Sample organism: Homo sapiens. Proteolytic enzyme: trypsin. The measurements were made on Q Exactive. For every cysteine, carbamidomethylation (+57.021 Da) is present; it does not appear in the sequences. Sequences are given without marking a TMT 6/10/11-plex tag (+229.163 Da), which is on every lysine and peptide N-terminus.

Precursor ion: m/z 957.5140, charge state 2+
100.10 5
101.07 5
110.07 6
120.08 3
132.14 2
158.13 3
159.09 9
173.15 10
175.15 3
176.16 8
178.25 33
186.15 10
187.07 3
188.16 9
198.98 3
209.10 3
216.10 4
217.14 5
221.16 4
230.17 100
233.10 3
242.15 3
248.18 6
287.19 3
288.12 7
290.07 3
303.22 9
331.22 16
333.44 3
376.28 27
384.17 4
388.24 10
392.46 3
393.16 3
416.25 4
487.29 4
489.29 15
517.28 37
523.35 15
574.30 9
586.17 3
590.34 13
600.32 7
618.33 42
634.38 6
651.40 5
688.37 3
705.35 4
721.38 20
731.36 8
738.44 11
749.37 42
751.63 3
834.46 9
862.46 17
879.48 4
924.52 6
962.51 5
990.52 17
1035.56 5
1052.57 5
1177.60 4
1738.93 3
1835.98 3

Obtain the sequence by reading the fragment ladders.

Converting the precursor at m/z 957.5140 (2+) to neutral mass gives 1913.013 Da.

Reading from the C-terminal end, the y series starts at water plus a proton (19.018):
y1 376.28: +357.26 = K(+229.16)
y2 523.35: +147.07 = F
y3 651.40: +128.05 = Q
y4 738.44: +87.04 = S
y5 924.52: +186.08 = W
y6 1052.57: +128.05 = Q
How far from the last y ion to MH+? 861.45 = a stretch that the mass alone does not identify

b series, read from the N-terminus, beginning at a proton (1.007):
b1 331.22: +330.21 = T with the terminal +229.16
b2 388.24: +57.02 = G
b3 517.28: +129.04 = E
b4 618.33: +101.05 = T
b5 749.37: +131.04 = M
b6 862.46: +113.09 = L/I
b7 990.52: +128.06 = Q

The assignment is TGETMIQWSQFK, and calculation gives its mass as 1913.012 Da. Telling L from I takes more than these masses.

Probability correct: 0.99
Ions assigned: 159.09 imm. W; 216.10 internal-SQ; 230.17 cleaved tag; 233.10 internal-TM; 242.15 internal-IQ; 288.12 internal-GET; 303.22 a1; 331.22 b1; 376.28 y1; 388.24 b2; 489.29 a3; 517.28 b3; 523.35 y2; 590.34 a4; 600.32 b4-H2O; 618.33 b4; 634.38 y3-NH3; 651.40 y3; 721.38 a5; 731.36 b5-H2O; 738.44 y4; 749.37 b5; 834.46 a6; 862.46 b6; 924.52 y5; 990.52 b7; 1035.56 y6-NH3; 1052.57 y6